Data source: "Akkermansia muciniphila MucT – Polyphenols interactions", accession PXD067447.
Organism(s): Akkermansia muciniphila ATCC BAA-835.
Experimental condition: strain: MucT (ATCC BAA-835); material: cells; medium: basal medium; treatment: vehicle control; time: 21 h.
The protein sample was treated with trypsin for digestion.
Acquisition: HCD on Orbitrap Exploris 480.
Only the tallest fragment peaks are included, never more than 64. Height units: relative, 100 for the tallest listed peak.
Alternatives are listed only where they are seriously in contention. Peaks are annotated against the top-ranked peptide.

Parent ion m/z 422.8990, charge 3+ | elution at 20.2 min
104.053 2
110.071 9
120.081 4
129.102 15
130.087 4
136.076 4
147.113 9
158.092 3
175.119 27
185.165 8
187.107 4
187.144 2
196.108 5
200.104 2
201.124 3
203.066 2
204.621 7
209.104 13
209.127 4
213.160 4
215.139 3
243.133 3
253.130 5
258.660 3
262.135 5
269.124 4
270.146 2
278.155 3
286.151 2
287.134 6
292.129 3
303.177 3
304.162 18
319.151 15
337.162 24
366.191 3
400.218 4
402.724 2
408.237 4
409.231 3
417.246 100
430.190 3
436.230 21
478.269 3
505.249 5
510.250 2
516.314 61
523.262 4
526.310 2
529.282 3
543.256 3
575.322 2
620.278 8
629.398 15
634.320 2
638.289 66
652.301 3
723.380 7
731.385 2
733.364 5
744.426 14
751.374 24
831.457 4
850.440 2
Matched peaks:
- y1+ +R, 175.119
- y2+ +E, 304.162
- y3+ +I, 417.246
- y3++, 209.127
- y4+ +V, 516.314
- y4++, 258.660
- y5+ +L, 629.398
- y6+ +D, 744.426
- y7+ +S, 831.457
- b2+ +HA, 209.104
- b3+ +Q, 337.162
- b4+ +V, 436.230
- b5+ +S, 523.262
- b5++, 262.135
- b6+ +D, 638.289
- b7+ +L, 751.374
- b8+ +V, 850.440
- y1-NH3+, 158.092
- y2-H2O+, 286.151
- y2-NH3+, 287.134
- y3-NH3+, 400.218
- b3-H2O+, 319.151
- b5-H2O+, 505.249
- b5-H2O++, 253.130
- b6-H2O+, 620.278
- b7-H2O+, 733.364
- a4+, 408.237
- a7+, 723.380
- int LV-CO, 185.165
- int VS, 187.107
- int AQ, 200.104
- int SD, 203.066
- int LV, 213.160
- int IE-CO, 215.139
- int IE, 243.133
- int QVSD, 430.190
- imm. H, 110.071
Sequence: HAQVSDLVIER (99%)
Mass error: +1.9 ppm
Matched intensity: 84%
Bond coverage: 9 of 10
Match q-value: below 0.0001
Protein: Transcription termination factor Rho (rho, B2UR37)